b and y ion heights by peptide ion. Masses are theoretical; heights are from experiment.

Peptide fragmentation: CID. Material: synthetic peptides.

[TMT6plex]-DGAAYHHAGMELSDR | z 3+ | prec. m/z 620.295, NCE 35
175.12 | 2 "y1"
290.15 | 1 "y2"
345.20 | 3 "b1"
377.18 | 6 "y3"
402.22 | 2 "b2"
404.19 | 2 "y7^2"
422.71 | 23 "b6^2"
439.71 | 2 "y8^2"
473.26 | 5 "b3"
490.26 | 19 "y4"
491.24 | 83 "b7^2"
508.23 | 100 "y9^2"
526.76 | 86 "b8^2"
544.29 | 11 "b4"
555.27 | 39 "b9^2"
576.76 | 15 "y10^2"
658.30 | 2 "y11^2"
685.31 | 13 "b11^2"
693.81 | 5 "y12^2"
707.36 | 43 "b5"
729.33 | 3 "y13^2"
741.85 | 6 "b12^2"
750.35 | 11 "y6"
757.84 | 5 "y14^2"
785.37 | 2 "b13^2"
807.37 | 73 "y7"
842.88 | 48 "b14^2"
844.42 | 78 "b6"
878.40 | 68 "y8"
981.47 | 2 "b7"
1015.46 | 16 "y9"

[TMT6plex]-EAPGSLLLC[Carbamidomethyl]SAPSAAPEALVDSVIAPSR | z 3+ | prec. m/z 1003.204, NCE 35
359.20 | 24 "y3"
365.22 | 1 "y7^2"
430.24 | 32 "y4"
527.30 | 1 "b3"
528.81 | 2 "y10^2"
543.32 | 8 "y5"
584.32 | 3 "b4"
642.39 | 4 "y6"
671.36 | 6 "b5"
677.37 | 8 "y13^2"
712.89 | 3 "y14^2"
729.43 | 7 "y7"
748.41 | 2 "y15^2"
784.44 | 12 "b6"
791.93 | 3 "y16^2"
840.45 | 23 "y17^2"
844.45 | 10 "y8"
875.97 | 9 "y18^2"
897.52 | 11 "b7"
919.49 | 3 "y19^2"
943.52 | 7 "y9"
1010.61 | 8 "b8"
1056.60 | 4 "y10"
1112.59 | 4 "y22^2"
1127.64 | 3 "y11"
1169.13 | 1 "y23^2"
1170.64 | 7 "b9"
1212.64 | 3 "y24^2"
1241.15 | 2 "y25^2"
1256.68 | 1 "y12"
1257.67 | 5 "b10"
1289.68 | 85 "y26^2"
1325.20 | 100 "y27^2"
1328.71 | 56 "b11"
1353.74 | 26 "y13"
1424.77 | 13 "y14"
1425.76 | 10 "b12"
1495.81 | 2 "y15"
1512.79 | 2 "b13"
1582.84 | 1 "y16"
1583.83 | 12 "b14"
1654.87 | 13 "b15"
1679.90 | 14 "y17"

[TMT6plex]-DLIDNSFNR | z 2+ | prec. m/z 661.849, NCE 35
345.20 | 20 "b1"
436.23 | 2 "y3"
458.28 | 14 "b2"
523.26 | 4 "y4"
571.37 | 16 "b3"
637.31 | 100 "y5"
686.39 | 96 "b4"
752.33 | 11 "y6"
800.44 | 8 "b5"
865.42 | 10 "y7"
887.47 | 11 "b6"
978.50 | 20 "y8"
1034.54 | 7 "b7"
1148.58 | 10 "b8"

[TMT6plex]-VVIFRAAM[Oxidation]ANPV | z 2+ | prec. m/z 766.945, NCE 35
329.18 | 14 "y3"
400.22 | 1 "y4"
428.31 | 9 "b2"
493.82 | 1 "b7^2"
541.39 | 6 "b3"
567.34 | 6 "b8^2"
602.86 | 4 "b9^2"
659.88 | 100 "b10^2"
688.46 | 5 "b4"
689.33 | 1 "y7"
708.41 | 16 "b11^2"
844.56 | 4 "b5"
845.43 | 4 "y8"
915.60 | 1 "b6"
986.63 | 6 "b7"
992.50 | 6 "y9"
1105.58 | 6 "y10"
1133.67 | 3 "b8"
1204.65 | 13 "y11"
1318.75 | 15 "b10"

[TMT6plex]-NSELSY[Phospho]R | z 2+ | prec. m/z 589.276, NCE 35
175.12 | 14 "y1"
344.21 | 37 "b1"
374.16 | 1 "y5^2"
418.15 | 13 "y2"
431.25 | 23 "b2"
505.18 | 20 "y3"
560.29 | 100 "b3"
618.26 | 73 "y4"
673.37 | 70 "b4"
747.31 | 8 "y5"
760.40 | 43 "b5"
834.34 | 40 "y6"
1003.43 | 34 "b6"

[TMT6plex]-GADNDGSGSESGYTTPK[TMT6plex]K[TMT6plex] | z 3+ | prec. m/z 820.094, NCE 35
287.19 | 2 "b1"
358.23 | 4 "b2"
376.28 | 10 "y1"
415.80 | 19 "y3^2"
466.32 | 12 "y4^2"
473.26 | 34 "b3"
516.84 | 10 "y5^2"
587.30 | 7 "b4"
598.38 | 8 "y6^2"
626.89 | 10 "y7^2"
670.40 | 23 "y8^2"
702.33 | 63 "b5"
733.53 | 4 "y2"
734.92 | 5 "y9^2"
759.35 | 7 "b6"
778.44 | 6 "y10^2"
806.95 | 5 "y11^2"
830.59 | 43 "y3"
846.38 | 7 "b7"
850.47 | 4 "y12^2"
878.98 | 100 "y13^2"
903.40 | 7 "b8"
931.63 | 19 "y4"
936.49 | 3 "y14^2"
990.43 | 5 "b9"
993.51 | 32 "y15^2"
1032.68 | 17 "y5"
1042.00 | 12 "b17^2"
1051.03 | 5 "y16^2"
1086.54 | 3 "y17^2"
1119.48 | 16 "b10"
1195.75 | 3 "y6"
1206.51 | 5 "b11"
1252.77 | 5 "y7"
1263.53 | 10 "b12"
1339.80 | 4 "y8"
1426.59 | 6 "b13"
1527.64 | 4 "b14"
1628.69 | 3 "b15"

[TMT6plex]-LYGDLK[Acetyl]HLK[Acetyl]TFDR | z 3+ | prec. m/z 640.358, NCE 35
290.15 | 2 "y2"
343.25 | 5 "b1"
411.23 | 2 "y6^2"
437.21 | 8 "y3"
479.76 | 45 "y7^2"
481.28 | 6 "b6^2"
506.32 | 4 "b2"
538.26 | 35 "y4"
549.81 | 100 "b7^2"
563.34 | 4 "b3"
564.81 | 23 "y8^2"
606.35 | 38 "b8^2"
621.35 | 93 "y9^2"
678.37 | 78 "b4"
691.41 | 61 "b9^2"
707.38 | 3 "y11^2"
708.37 | 73 "y5"
741.93 | 9 "b10^2"
788.91 | 10 "y12^2"
791.45 | 20 "b5"
815.46 | 3 "b11^2"
821.45 | 66 "y6"
872.98 | 86 "b12^2"
958.51 | 49 "y7"
961.56 | 72 "b6"
1098.61 | 4 "b7"
1128.62 | 2 "y8"
1211.70 | 2 "b8"

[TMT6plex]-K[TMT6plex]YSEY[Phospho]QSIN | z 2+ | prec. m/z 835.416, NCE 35
461.24 | 1 "y4"
483.79 | 9 "b4^2"
587.43 | 9 "b1"
605.30 | 11 "b5^2"
669.33 | 36 "b6^2"
704.27 | 100 "y5"
712.85 | 28 "b7^2"
750.49 | 9 "b2"
769.39 | 27 "b8^2"
920.34 | 1 "y7"
966.57 | 9 "b4"
1083.40 | 3 "y8"
1209.60 | 5 "b5"
1337.65 | 4 "b6"
1424.69 | 1 "b7"

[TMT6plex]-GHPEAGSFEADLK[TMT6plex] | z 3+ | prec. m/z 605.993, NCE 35
287.19 | 1 "b1"
302.70 | 1 "y3^2"
325.68 | 6 "b4^2"
361.20 | 7 "b5^2"
376.28 | 66 "y1"
389.71 | 6 "b6^2"
402.74 | 1 "y5^2"
424.25 | 54 "b2"
433.22 | 16 "b7^2"
476.27 | 3 "y6^2"
489.36 | 52 "y2"
506.76 | 6 "b8^2"
519.79 | 1 "y7^2"
548.30 | 2 "y8^2"
571.28 | 100 "b9^2"
583.82 | 15 "y9^2"
650.35 | 9 "b4"
664.31 | 74 "b11^2"
675.42 | 42 "y4"
696.86 | 25 "y11^2"
721.38 | 64 "b5"
765.39 | 3 "y12^2"
778.40 | 3 "b6"
804.47 | 23 "y5"
865.44 | 7 "b7"
951.53 | 5 "y6"
1012.50 | 3 "b8"
1038.57 | 2 "y7"
1095.59 | 2 "y8"
1141.55 | 1 "b9"
1166.63 | 4 "y9"

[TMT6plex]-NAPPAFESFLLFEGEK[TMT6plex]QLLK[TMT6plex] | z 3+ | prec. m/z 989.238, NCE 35
344.21 | 9 "b1"
376.28 | 13 "y1"
415.25 | 13 "b2"
489.36 | 6 "y2"
512.30 | 3 "b3"
544.38 | 8 "y5^2"
602.44 | 4 "y3"
608.91 | 2 "y6^2"
637.42 | 14 "y7^2"
680.39 | 9 "b5"
701.94 | 4 "y8^2"
730.50 | 6 "y4"
775.47 | 7 "y9^2"
827.46 | 7 "b6"
832.01 | 8 "y10^2"
888.56 | 7 "y11^2"
956.50 | 27 "b7"
962.09 | 7 "y12^2"
1005.61 | 6 "y13^2"
1043.54 | 3 "b8"
1070.13 | 5 "y14^2"
1087.76 | 5 "y5"
1118.61 | 11 "b16^2"
1143.66 | 3 "y15^2"
1179.18 | 9 "y16^2"
1182.64 | 12 "b17^2"
1190.60 | 4 "b9"
1216.80 | 4 "y6"
1227.71 | 3 "y17^2"
1239.18 | 19 "b18^2"
1273.82 | 10 "y7"
1276.23 | 100 "y18^2"
1295.72 | 36 "b19^2"
1303.69 | 5 "b10"
1311.75 | 16 "y19^2"
1402.87 | 7 "y8"
1416.77 | 4 "b11"
1549.94 | 8 "y9"
1563.84 | 2 "b12"
1663.02 | 4 "y10"
1692.88 | 5 "b13"
1776.10 | 1 "y11"
1878.95 | 3 "b15"